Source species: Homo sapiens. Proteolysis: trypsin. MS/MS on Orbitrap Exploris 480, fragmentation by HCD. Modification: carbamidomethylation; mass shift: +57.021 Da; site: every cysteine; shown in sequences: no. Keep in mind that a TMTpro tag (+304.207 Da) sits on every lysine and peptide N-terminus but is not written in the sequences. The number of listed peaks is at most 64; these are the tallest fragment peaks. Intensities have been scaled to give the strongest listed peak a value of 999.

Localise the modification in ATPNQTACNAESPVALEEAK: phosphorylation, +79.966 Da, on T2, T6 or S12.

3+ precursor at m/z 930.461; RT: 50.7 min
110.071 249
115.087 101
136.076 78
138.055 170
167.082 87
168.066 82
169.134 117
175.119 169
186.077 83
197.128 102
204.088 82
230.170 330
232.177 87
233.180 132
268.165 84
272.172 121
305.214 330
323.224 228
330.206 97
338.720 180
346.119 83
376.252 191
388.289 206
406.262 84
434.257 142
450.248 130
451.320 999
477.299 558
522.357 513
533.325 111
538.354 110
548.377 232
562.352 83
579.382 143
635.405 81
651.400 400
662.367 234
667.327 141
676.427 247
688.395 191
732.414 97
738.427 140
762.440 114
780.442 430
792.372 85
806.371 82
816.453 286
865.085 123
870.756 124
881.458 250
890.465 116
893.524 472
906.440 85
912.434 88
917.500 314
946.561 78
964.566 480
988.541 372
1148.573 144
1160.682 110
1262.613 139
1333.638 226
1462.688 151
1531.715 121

Modification site S12, peptide ATPNQTACNAES(ph)PVALEEAK. When tested against b6 at 917.500, b7 at 988.541 and b10 at 1333.638, the placement at S12 holds and the placement at T6 does not. There is a fit between b2 at 477.299, b6 at 917.500 and b7 at 988.541 and S12, and none between b2 at 477.299, b6 at 917.500 and b7 at 988.541 and T2.

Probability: 0.99
What each peak is: 169.134 is internal PV-CO | 197.128 is internal PV | 268.165 is internal PVA | 305.214 is whole tag | 346.119 is internal ACN | 376.252 is b1 | 451.320 is y1 | 477.299 is b2 | 522.357 is y2 | 651.400 is y3 | 688.395 is b4 | 780.442 is y4 | 816.453 is b5 | 893.524 is y5 | 917.500 is b6 | 946.561 is y6-H2O | 964.566 is y6 | 988.541 is b7 | 1148.573 is b8 | 1160.682 is y8 | 1262.613 is b9 | 1333.638 is b10 | 1462.688 is b11 | 1531.715 is b12-H3PO4